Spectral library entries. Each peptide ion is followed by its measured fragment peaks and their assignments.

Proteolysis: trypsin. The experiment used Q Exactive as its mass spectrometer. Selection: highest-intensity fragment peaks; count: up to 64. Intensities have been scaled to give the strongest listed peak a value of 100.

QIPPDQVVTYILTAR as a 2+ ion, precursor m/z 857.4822
1472.812 | 100 = y13
214.155 | 13 = a2
936.547 | 13 = y8
1473.785 | 13
837.473 | 13 = y7
1375.743 | 11 = y12
1163.674 | 10 = y10
136.076 | 10 = immonium Y
341.145 | 9 = int(PDQ)
175.120 | 6 = y1
438.198 | 6 = int(PPDQ)
197.129 | 6
120.081 | 5
129.066 | 4
1278.705 | 4 = y11
310.140 | 4 = int(PPD)
112.046 | 3
1035.611 | 3 = y9
509.272 | 3
736.439 | 3 = y6
270.183 | 3
185.165 | 3
1377.728 | 2
196.145 | 2
213.087 | 2 = int(PD)
537.263 | 2 = int(PPDQV)
685.435 | 2
970.357 | 2
242.148 | 2 = b2
1173.590 | 2
213.160 | 2
440.211 | 2 = int(PDQV)
482.225 | 2
141.102 | 1
130.085 | 1
573.371 | 1 = y5
173.129 | 1
211.145 | 1 = int(IP)
129.102 | 1
169.134 | 1
115.304 | 1
Probability correct: 99%

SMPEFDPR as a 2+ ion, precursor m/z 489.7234
272.172 | 100 = y2
143.082 | 30
175.120 | 22 = y1
227.103 | 16 = int(PE)
199.108 | 14 = int(PE-CO)
191.085 | 13 = a2
136.076 | 9
255.145 | 7 = y2-NH3
110.072 | 5
760.364 | 5 = y6
129.103 | 4
120.081 | 4 = immonium F
173.129 | 4
254.162 | 4 = y2-H2O
158.093 | 3 = y1-NH3
663.313 | 3 = y5
112.088 | 2 = immonium R-NH3
140.082 | 2
115.087 | 2
147.113 | 2
259.108 | 2
102.056 | 2 = immonium E
104.054 | 2 = immonium M
201.124 | 2
498.340 | 2
374.174 | 1 = int(PEF)
116.071 | 1
101.072 | 1
374.136 | 1
130.086 | 1
157.109 | 1 = y1-H2O
212.139 | 1
Probability correct: 99%

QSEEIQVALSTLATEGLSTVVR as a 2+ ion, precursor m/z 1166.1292
1280.713 | 100
1055.595 | 36
1517.857 | 35 = y15
1333.733 | 29 = y13
1469.573 | 27
120.081 | 22
1446.812 | 17 = y14
640.253 | 14
836.372 | 13
444.119 | 10
1032.575 | 10 = y10
474.186 | 8 = b4
731.442 | 8 = y7
1246.704 | 8 = y12
175.119 | 8 = y1
457.156 | 7 = b4-NH3
1507.860 | 7
860.487 | 6 = y8
226.119 | 6
1247.728 | 6
1395.795 | 5
1283.486 | 5
115.087 | 5
1168.476 | 5
456.170 | 5 = b4-H2O
996.395 | 5
570.245 | 5 = b5-NH3
346.125 | 4 = int(SEE)
587.268 | 4 = b5
698.303 | 4 = b6-NH3
102.055 | 4 = immonium E
216.098 | 4 = b2
561.340 | 4 = y5
198.124 | 4
259.095 | 4
822.039 | 4
203.066 | 3
569.258 | 3 = b5-H2O
552.050 | 3
405.179 | 3
237.035 | 3
154.991 | 3
158.647 | 3
137.812 | 3
233.449 | 3
149.186 | 3
Probability correct: 99%

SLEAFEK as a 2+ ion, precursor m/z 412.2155
173.129 | 100 = a2
120.081 | 31 = immonium F
258.146 | 18 = y2-H2O
257.197 | 15
623.306 | 14 = y5
147.113 | 14 = y1
276.156 | 12 = y2
423.224 | 12 = y3
201.088 | 11 = int(EA)
494.263 | 10 = y4
201.124 | 9 = b2
130.087 | 8 = y1-NH3
277.119 | 7 = int(FE)
605.296 | 7 = y5-H2O
240.135 | 7
128.108 | 6
102.056 | 6 = immonium E
348.157 | 6 = int(EAF)
191.119 | 4 = int(AF-CO)
173.095 | 4
249.123 | 4 = int(FE-CO)
219.113 | 4 = int(AF)
330.143 | 4 = int(EAF-H2O)
136.076 | 4
183.077 | 3 = int(EA-H2O)
215.139 | 2 = int(LE-CO)
243.135 | 2 = int(LE)
155.082 | 2
302.151 | 1
175.119 | 1
387.204 | 1
314.171 | 1 = int(LEA)
155.118 | 1
Probability correct: 98%

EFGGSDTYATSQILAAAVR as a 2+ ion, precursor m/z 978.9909
1100.644 | 100 = y11
1029.607 | 81 = y10
1263.707 | 62 = y12
928.557 | 48 = y9
1364.758 | 29 = y13
600.384 | 28 = y6
249.124 | 27 = a2
175.120 | 27 = y1
259.109 | 25 = b2-H2O
487.301 | 25 = y5
1479.785 | 21 = y14
120.082 | 19 = immonium F
416.263 | 18 = y4
713.473 | 15 = y7
231.114 | 14
676.258 | 13 = b7-H2O
841.533 | 12 = y8
345.226 | 12 = y3
316.131 | 12 = b3-H2O
317.109 | 10 = int(GGSD)
136.076 | 9 = immonium Y
658.250 | 9
1680.839 | 9
460.185 | 8 = b5-H2O
373.152 | 8 = b4-H2O
299.100 | 7
286.104 | 7 = int(SDT-H2O)
418.159 | 7
288.134 | 7
202.083 | 7 = int(GGS)
1366.752 | 6
216.099 | 6 = int(SQ)
274.188 | 6 = y2
184.072 | 6 = int(GGS-H2O)
217.083 | 5 = int(DT)
1082.624 | 5
1566.810 | 5 = y15
257.161 | 5 = y2-NH3
640.237 | 5
442.173 | 5
343.125 | 5
400.147 | 4
277.119 | 4 = b2
557.201 | 4
115.051 | 4 = int(GG)
173.092 | 4 = int(AT)
186.092 | 4
102.056 | 4 = a1
145.061 | 4 = int(GS)
199.072 | 3 = int(DT-H2O)
345.157 | 3
237.124 | 3
158.093 | 3 = y1-NH3
101.071 | 3 = immonium Q
1481.772 | 3
304.114 | 3 = int(SDT)
793.319 | 2
1012.591 | 2 = y10-NH3
112.088 | 2 = immonium R-NH3
1682.824 | 2
409.187 | 2
464.176 | 2
203.067 | 2 = int(SD)
214.119 | 2 = int(AAA)
Probability correct: 99%